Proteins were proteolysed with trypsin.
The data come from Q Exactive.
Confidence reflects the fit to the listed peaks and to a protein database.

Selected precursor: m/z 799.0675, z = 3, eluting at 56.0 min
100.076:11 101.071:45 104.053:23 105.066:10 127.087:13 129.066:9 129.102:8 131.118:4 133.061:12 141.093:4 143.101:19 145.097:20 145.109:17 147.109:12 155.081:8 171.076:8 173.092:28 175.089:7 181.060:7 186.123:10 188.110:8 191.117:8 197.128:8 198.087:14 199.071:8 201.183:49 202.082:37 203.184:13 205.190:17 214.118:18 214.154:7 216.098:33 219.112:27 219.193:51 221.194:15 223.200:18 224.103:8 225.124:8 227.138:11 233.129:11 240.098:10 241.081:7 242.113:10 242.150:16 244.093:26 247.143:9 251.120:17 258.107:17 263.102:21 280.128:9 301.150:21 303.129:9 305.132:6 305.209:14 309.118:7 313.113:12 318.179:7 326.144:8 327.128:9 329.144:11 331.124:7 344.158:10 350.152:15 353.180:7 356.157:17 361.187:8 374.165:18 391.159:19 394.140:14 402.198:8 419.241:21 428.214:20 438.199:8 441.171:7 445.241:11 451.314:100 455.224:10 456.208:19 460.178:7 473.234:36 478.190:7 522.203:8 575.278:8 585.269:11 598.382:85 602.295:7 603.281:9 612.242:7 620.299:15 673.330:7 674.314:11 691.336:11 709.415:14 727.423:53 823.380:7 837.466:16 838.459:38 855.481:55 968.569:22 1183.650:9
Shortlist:
* ATSNVFAMFDQSQIQEFK[+304.2054], probability 99%
Modifications: an iTRAQ 8-plex tag on K18
Bonds covered: 11 of 17
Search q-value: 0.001
Precursor neutral mass: 2394.181 Da
Identified fragments:
mz,ion
101.071,imm. Q
104.053,imm. M
145.097,a(2)
155.081,b(2)-H2O
173.092,b(2)
186.123,internal NV-CO
191.117,internal FA-CO
198.087,internal QS-H2O
202.082,internal SN
214.118,internal NV
214.154,internal QI-CO
216.098,internal QS
219.112,internal FA
240.098,internal QE-H2O
242.113,b(3)-H2O
242.150,internal QI
244.093,internal DQ
247.143,internal VF
258.107,internal QE
263.102,internal FD
301.150,internal SNV
303.129,internal TSN
305.209,cleaved tag
313.113,internal DQS-H2O
318.179,internal VFA
331.124,internal DQS
350.152,internal FAM
356.157,b(4)-H2O
361.187,internal NVF
374.165,b(4)
391.159,internal FDQ
394.140,internal MFD
402.198,internal TSNV
419.241,y(4)-H2O²⁺
451.314,y(1)
455.224,b(5)-H2O
456.208,b(5)-NH3
473.234,b(5)
478.190,internal FDQS
598.382,y(2)
602.295,b(6)-H2O
620.299,b(6)
673.330,b(7)-H2O
674.314,b(7)-NH3
691.336,b(7)
709.415,y(3)-H2O
727.423,y(3)
837.466,y(4)-H2O
838.459,y(4)-NH3
855.481,y(4)
968.569,y(5)
1183.650,y(7)